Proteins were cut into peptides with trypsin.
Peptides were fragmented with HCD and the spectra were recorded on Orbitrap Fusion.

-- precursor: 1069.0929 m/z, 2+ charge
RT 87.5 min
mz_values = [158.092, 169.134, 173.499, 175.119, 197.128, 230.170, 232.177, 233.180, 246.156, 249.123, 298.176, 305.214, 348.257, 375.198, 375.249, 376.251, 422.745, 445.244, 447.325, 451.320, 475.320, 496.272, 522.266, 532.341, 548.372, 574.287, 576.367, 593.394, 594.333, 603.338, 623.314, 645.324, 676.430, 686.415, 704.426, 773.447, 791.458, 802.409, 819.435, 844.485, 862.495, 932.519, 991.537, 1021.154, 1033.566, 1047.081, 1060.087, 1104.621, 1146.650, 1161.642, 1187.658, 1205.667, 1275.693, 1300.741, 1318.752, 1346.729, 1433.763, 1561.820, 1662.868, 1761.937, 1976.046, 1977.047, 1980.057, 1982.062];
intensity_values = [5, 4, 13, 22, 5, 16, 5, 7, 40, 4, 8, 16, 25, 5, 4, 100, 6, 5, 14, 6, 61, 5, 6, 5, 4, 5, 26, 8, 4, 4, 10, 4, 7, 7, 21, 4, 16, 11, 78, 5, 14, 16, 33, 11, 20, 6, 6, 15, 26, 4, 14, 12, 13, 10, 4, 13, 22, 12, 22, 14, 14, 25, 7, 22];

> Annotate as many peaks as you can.
  376.251 b1+
  819.435 y7+
  475.320 b2+
  246.156 y2+
  991.537 b7+
  576.367 b3+
  1146.650 y10+
  348.257 a1+
  1433.763 y13+
  1662.868 y15+
  175.119 y1+
  704.426 b4+
  1033.566 y9+
  791.458 b5+
  305.214 intact tag
  932.519 y8+
  1104.621 b8+
  862.495 b6+
  447.325 a2+
  1187.658 b9-H2O+
  1761.937 y16+
  1275.693 y11+
  1346.729 y12+
  1205.667 b9+
  1561.820 y14+
  802.409 y7-NH3+
  623.314 y5+
  1300.741 b10-H2O+
  298.176 int. PVT
  686.415 b4-H2O+
  676.430 a4+
  1060.087 precursor-H2O++
  522.266 y4+
  844.485 b6-H2O+
  574.287 int. PVTFE
  197.128 int. PV
  375.198 y3+
  158.092 y1-NH3+
  445.244 int. PVTF
  645.324 int. PVTFEA
  169.134 int. PV-CO
  773.447 b5-H2O+
  548.372 a3+
  1318.752 b10+
  249.123 int. TF

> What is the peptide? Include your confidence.
1) (tmtpro)-AVTQSAEITIPVTFEAR [very strong, 99%]

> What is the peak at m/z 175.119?
At m/z 175.119 the ion is y1+, which denotes the last residue (R), charge 1+.

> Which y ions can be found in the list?
y1, y2, y3, y4, y5, y7, y8, y9, y10, y11, y12, y13, y14, y15 and y16.

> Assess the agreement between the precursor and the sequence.
The calculated value is m/z 1069.0948, and the resulting error is -1.8 ppm.